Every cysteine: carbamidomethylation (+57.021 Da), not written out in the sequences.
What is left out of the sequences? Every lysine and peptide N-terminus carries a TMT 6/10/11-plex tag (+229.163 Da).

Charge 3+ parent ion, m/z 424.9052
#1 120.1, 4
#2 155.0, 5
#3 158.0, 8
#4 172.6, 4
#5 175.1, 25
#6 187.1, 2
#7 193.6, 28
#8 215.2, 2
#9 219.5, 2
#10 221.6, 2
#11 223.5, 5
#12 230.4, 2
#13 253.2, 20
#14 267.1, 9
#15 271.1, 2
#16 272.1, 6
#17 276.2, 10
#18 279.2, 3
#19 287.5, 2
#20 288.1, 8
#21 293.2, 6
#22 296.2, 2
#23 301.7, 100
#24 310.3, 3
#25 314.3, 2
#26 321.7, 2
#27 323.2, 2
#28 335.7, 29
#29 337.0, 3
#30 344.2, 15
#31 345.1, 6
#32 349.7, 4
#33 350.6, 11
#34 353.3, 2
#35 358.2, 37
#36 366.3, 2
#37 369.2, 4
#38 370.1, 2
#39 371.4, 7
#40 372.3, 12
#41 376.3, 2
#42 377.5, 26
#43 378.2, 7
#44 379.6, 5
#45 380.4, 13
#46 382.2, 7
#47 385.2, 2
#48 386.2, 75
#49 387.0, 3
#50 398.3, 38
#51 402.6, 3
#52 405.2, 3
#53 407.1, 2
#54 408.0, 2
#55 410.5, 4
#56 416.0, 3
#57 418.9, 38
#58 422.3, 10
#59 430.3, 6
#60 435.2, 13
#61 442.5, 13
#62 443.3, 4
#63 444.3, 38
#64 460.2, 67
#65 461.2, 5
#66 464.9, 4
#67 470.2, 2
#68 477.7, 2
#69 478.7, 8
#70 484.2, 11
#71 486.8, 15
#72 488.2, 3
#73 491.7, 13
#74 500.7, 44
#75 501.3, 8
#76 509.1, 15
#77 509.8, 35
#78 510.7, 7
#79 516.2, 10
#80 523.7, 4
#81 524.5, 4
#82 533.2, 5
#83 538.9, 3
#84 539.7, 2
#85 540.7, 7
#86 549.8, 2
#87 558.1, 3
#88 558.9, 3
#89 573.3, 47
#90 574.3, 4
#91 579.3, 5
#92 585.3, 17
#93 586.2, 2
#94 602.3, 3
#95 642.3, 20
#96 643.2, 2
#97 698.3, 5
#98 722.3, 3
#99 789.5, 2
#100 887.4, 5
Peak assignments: 175.1 is y1, 288.1 is y2, 460.2 is y4, 573.3 is y5, 386.2 is b1, 193.6 is b1^2, 533.2 is b2, 267.1 is b2^2, 350.6 is b3^2, 642.3 is y6-98, 789.5 is y7-98, 435.2 is y7-18^2, 516.2 is b2-17, 602.3 is b3-98, 301.7 is b3-98^2, 398.3 is b4-18^2, 484.2 is b6-18^2, 500.7 is b7-98^2, 358.2 is a1 or b4-98^2, 444.3 is y7^2 or b6-98^2, 418.9 is precursor-18^3, 120.1 is F immonium, 461.2 is y4+i, 574.3 is y5+i, 643.2 is y6-98+i
Candidate: RFS[+79.9663]IATLR
Confidence in the match: secure
Other contenders: n/a
Precursor error: -1.3 ppm | Neutral mass: 1271.694 Da | Order not shown by the fragments: A5-T6

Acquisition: The sample was sourced from Homo sapiens. The sample: material: liver biopsy; clinical group: chronic hepatitis C virus infection; treatment: before and after direct-acting antiviral therapy mixed in TMT plex. Instrument: Orbitrap Fusion. The fragment scans are low resolution (about ±0.5 m/z).